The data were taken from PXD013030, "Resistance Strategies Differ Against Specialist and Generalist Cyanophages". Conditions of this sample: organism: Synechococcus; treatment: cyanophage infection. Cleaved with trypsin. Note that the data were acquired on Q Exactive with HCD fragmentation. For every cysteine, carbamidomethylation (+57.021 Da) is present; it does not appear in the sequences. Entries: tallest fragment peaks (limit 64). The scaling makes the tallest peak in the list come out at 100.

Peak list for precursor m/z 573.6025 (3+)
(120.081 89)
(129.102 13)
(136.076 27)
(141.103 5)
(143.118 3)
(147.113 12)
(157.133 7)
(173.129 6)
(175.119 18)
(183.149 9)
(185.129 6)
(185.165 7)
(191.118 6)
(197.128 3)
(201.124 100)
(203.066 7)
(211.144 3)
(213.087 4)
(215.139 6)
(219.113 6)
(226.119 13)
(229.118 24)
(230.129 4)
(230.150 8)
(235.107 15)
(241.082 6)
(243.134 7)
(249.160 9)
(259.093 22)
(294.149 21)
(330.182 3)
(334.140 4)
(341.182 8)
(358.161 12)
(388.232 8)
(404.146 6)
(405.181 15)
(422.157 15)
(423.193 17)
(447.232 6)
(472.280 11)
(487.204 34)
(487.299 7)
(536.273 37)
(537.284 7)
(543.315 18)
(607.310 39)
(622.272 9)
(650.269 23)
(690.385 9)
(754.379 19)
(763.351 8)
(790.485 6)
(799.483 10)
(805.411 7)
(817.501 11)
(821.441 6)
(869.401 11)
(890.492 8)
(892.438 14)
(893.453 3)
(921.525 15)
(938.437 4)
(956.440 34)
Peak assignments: 147.113 y1, 294.149 y2, 423.193 y3, 536.273 y4, 607.310 y5, 754.379 y6, 869.401 y7, 956.440 y8, 229.118 b2, 358.161 b3, 487.204 b4, 650.269 b5, 763.351 b6, 129.102 y1-H2O, 230.150 y2-CH4SO, 405.181 y3-H2O, 472.280 y4-CH4SO, 543.315 y5-CH4SO, 690.385 y6-CH4SO, 805.411 y7-CH4SO, 892.438 y8-CH4SO, 938.437 y8-H2O, 201.124 a2, 622.272 a5, 157.133 internal AL-CO, 185.129 internal AL, 191.118 internal FA-CO, 203.066 internal SD, 215.139 internal IE-CO, 219.113 internal FA, 241.082 internal EE-H2O, 243.134 internal IE, 259.093 internal EE, 334.140 internal DFA, 404.146 internal EEY-H2O, 422.157 internal EEY, 120.081 imm F, 136.076 imm Y
Sequence: DIEEYISDFALEM(ox)K (0.99)
Mods: oxidation on M13; Monoisotopic mass: 1717.7757 Da; Intensity explained: 78%; Order taken from the database: D1-I2